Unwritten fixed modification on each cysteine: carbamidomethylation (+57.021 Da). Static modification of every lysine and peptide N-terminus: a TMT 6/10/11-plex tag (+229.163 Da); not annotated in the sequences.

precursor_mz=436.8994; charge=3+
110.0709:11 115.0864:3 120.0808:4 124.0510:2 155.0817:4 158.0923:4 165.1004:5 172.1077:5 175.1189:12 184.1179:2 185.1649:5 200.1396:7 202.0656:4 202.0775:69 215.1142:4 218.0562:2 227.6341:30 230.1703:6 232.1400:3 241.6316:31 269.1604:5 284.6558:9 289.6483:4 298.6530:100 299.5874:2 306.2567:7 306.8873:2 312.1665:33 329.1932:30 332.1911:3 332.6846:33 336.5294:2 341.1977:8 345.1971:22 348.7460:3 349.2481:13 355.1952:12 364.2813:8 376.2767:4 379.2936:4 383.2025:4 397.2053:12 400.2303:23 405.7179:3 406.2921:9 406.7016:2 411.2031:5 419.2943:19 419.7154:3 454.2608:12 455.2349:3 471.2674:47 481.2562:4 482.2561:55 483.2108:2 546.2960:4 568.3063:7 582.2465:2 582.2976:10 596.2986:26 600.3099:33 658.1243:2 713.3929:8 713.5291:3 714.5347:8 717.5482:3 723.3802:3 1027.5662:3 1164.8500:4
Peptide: DHNLEAAPGR (firm)
PTMs: only the fixed ones; Formula: C52[13C]4H90N17[15N]O18; Share of listed intensity explained: 62%; Bonds covered: 9 of 9; Observed mass: 1307.676 Da; Stretches of unproven order: none
What each peak is: 110.0709 immonium H, 155.0817 int. PG, 158.0923 y1-NH3, 165.1004 y3²⁺, 175.1189 y1, 215.1142 y2-NH3, 230.1703 cleaved tag, 232.1400 y2, 241.6316 b2²⁺, 289.6483 b3-H2O²⁺, 298.6530 b3²⁺, 312.1665 y3-NH3, 329.1932 y3, 345.1971 b1, 355.1952 b4²⁺, 383.2025 y4-NH3, 400.2303 y4, 411.2031 b5-NH3²⁺, 419.7154 b5²⁺, 454.2608 a2, 455.2349 b6²⁺, 471.2674 y5, 482.2561 b2, 568.3063 a3, 582.2976 y6-H2O, 596.2986 b3, 600.3099 y6, 713.3929 y7

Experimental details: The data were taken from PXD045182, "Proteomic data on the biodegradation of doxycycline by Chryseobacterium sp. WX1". Material from Chryseobacterium sp. P567 was analysed. Digestion was done with trypsin. The fragmentation method was HCD, and the measurements were made on Orbitrap Exploris 480.